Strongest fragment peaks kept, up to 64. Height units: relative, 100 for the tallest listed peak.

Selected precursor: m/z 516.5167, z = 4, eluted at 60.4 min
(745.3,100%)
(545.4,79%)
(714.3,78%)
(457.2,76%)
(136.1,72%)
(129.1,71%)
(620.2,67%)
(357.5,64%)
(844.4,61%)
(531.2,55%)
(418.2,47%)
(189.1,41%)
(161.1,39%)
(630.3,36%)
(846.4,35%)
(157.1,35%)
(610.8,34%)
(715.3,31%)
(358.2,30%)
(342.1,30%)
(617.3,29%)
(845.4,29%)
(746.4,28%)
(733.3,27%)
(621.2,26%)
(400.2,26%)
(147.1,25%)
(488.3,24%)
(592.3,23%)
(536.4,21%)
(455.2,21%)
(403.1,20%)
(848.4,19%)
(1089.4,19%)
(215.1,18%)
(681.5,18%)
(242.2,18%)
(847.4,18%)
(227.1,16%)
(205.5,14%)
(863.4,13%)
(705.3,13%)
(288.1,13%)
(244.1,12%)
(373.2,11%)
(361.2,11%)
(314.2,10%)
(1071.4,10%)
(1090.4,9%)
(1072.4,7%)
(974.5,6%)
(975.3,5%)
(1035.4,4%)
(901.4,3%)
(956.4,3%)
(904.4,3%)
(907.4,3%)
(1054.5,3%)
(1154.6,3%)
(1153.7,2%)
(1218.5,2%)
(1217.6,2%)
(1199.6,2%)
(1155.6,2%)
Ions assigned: 147.1 (y1), 373.2 (y3), 488.3 (y4), 617.3 (y5), 714.3 (y6), 1217.6 (y10), 400.2 (b4), 457.2 (b5), 620.2 (b6), 733.3 (b7), 846.4 (b8), 610.8 (b11(2+)), 242.2 (y2-H2O), 1199.6 (y10-H2O), 592.3 (a6), 705.3 (a7), 129.1 (a1 or y1-H2O), 545.4 (y9(2+) or b10(2+)), 1089.4 (y9 or b10), 136.1 (Y immonium), 621.2 (b6+i), 715.3 (y6+i), 847.4 (b8+i)
Interpretation: RGADGYLLKDMEPEDLLK (99%)
Chemical formula: C90H147N23O30S | Theoretical neutral mass: 2062.0405 Da | Matched intensity: 48% | Cleavages seen: 11 of 17 | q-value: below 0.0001 | Neutral mass: 2062.038 Da | Order not fixed by the main ion series: R1-D4, K9-M11

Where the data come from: The proteins were cleaved with trypsin. MS instrument: Orbitrap Fusion | fragmentation: HCD. MS2 resolution: low (0.5 m/z tolerance).